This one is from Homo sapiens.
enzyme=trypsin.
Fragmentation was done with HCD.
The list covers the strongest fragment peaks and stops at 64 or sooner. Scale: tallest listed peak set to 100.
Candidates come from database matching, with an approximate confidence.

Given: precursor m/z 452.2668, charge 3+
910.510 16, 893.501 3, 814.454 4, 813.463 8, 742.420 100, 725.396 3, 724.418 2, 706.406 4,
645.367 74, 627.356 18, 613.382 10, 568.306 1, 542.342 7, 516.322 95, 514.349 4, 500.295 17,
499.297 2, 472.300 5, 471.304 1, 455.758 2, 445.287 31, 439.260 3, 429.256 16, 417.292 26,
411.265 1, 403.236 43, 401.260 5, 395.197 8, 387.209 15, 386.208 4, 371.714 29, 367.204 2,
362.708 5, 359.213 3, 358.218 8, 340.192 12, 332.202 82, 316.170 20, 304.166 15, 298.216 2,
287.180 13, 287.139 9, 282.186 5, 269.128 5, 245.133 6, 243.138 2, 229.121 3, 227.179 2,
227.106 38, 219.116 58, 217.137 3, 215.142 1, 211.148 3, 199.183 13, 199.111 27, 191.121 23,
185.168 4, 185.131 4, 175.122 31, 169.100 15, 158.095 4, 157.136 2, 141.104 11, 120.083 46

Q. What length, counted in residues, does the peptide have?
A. 12 amino acid residues.

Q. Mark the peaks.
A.
* 175.122 = y1 +R
* 304.166 = y2 +E
* 403.236 = y3 +V
* 516.322 = y4 +L
* 645.367 = y5 +E
* 742.420 = y6 +P
* 371.714 = y6++
* 813.463 = y7 +A
* 910.510 = y8 +P
* 455.758 = y8++
* 219.116 = b2 +FA
* 332.202 = b3 +L
* 445.287 = b4 +I
* 542.342 = b5 +P
* 613.382 = b6 +A
* 158.095 = y1-NH3
* 287.139 = y2-NH3
* 386.208 = y3-NH3
* 499.297 = y4-NH3
* 627.356 = y5-H2O
* 725.396 = y6-NH3
* 362.708 = y6-H2O++
* 191.121 = a2
* 417.292 = a4
* 514.349 = a5
* 141.104 = int. PA-CO
* 157.136 = int. AL-CO
* 169.100 = int. PA
* 185.131 = int. AL
* 199.111 = int. PE-CO
* 199.183 = int. LI-CO
* 211.148 = int. IP
* 215.142 = int. EL-CO
* 227.106 = int. PE
* 227.179 = int. LI
* 229.121 = int. VE
* 243.138 = int. EL
* 282.186 = int. IPA
* 298.216 = int. ALI
* 340.192 = int. PEL
* 395.197 = int. PAPE
* 439.260 = int. PELV
* 568.306 = int. PELVE
* 120.083 = imm(F)

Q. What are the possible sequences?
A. FALIPAPELVER
Posterior probability: 0.99
Runners-up: none

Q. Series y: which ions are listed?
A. y1, y2, y3, y4, y5, y6, y7 and y8.

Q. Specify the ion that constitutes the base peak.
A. The signal at m/z 742.420 is annotated y6: the last 6 residues (PELVER), charge 1+.

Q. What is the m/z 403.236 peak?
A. The ion y3 gives the peak at m/z 403.236; it corresponds to the last 3 residues (VER), charge 1+.